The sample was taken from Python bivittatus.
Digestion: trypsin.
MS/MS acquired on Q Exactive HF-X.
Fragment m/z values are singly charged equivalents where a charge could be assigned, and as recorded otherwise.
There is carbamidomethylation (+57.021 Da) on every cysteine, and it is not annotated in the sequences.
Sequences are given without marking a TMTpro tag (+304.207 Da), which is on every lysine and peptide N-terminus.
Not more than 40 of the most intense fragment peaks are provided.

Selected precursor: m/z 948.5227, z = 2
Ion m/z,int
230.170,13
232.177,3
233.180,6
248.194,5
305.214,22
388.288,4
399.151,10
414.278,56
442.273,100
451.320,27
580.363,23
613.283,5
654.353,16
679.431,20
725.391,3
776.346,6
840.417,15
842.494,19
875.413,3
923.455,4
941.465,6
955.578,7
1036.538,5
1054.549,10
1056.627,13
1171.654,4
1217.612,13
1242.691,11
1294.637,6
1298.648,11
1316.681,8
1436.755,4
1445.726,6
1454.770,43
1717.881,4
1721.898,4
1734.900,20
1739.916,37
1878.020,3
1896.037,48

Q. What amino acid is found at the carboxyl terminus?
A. Lysine, i.e. K.

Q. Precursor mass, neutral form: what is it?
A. 1895.031 Da, from (m/z − 1.00728) × 2.

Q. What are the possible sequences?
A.
#1 HPDADTLYVEK | confident, 99%

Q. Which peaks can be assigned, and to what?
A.
- 442.273: b1
- 414.278: a1
- 1896.037: p
- 1454.770: y10
- 451.320: y1
- 580.363: y2
- 305.214: cleaved tag
- 679.431: y3
- 842.494: y4
- 654.353: b3
- 840.417: b5
- 1056.627: y6
- 1217.612: b8
- 1242.691: y8
- 1054.549: b7
- 399.151: int PDAD
- 1316.681: b9
- 955.578: y5
- 941.465: b6
- 1445.726: b10
- 613.283: int PDADTL
- 1036.538: b7-H2O
- 1171.654: y7
- 1436.755: y10-H2O
- 923.455: b6-H2O
- 725.391: b4

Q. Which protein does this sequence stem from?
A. Tyrosine--tRNA ligase (YARS, A0A9F2WKI5), residues 381 to 391.